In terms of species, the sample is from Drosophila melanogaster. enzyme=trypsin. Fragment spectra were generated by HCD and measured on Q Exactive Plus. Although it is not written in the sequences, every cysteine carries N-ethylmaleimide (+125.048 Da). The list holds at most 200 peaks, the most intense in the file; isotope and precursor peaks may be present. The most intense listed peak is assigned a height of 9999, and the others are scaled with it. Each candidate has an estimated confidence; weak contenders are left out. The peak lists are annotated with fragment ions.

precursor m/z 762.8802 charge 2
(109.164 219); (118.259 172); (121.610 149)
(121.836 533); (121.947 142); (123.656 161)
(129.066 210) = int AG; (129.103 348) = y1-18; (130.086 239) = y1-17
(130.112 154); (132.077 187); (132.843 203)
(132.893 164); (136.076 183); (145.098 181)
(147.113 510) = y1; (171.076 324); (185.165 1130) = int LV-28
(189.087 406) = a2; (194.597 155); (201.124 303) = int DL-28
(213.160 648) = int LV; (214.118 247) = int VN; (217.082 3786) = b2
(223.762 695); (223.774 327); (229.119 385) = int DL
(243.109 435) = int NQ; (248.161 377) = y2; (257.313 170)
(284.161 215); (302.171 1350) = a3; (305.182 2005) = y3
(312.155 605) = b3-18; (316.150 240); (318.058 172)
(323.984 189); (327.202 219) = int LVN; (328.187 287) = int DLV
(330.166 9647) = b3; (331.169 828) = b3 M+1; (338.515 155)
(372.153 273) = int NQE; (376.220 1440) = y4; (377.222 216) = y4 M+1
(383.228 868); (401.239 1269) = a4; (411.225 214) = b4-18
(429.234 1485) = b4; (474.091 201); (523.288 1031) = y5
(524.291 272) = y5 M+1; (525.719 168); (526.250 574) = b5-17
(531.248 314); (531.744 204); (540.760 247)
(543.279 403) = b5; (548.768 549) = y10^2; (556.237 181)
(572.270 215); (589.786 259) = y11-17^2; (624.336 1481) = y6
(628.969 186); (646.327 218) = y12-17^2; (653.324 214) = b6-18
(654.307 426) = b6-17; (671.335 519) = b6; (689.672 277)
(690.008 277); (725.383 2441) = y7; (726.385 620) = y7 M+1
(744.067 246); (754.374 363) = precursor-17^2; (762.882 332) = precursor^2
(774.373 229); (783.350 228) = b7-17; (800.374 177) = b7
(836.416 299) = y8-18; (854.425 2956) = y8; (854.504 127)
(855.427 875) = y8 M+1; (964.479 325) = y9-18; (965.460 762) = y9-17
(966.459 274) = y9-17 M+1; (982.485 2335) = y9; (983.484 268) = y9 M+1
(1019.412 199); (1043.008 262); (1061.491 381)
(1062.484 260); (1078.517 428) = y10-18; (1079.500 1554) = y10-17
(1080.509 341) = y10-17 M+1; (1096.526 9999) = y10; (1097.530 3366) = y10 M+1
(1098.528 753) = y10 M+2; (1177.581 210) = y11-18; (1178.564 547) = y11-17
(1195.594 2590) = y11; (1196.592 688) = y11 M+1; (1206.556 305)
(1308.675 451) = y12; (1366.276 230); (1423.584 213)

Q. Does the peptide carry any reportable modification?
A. No, nothing to report.

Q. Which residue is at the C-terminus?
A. Lysine [K].

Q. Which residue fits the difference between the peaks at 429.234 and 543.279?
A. Measured gap 114.045 versus residue mass 114.043: a match to asparagine (N).

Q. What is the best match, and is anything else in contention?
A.
1. TDLVNQETTFAGTK (0.99)

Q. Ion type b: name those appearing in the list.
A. b2, b3, b4, b5, b6 and b7.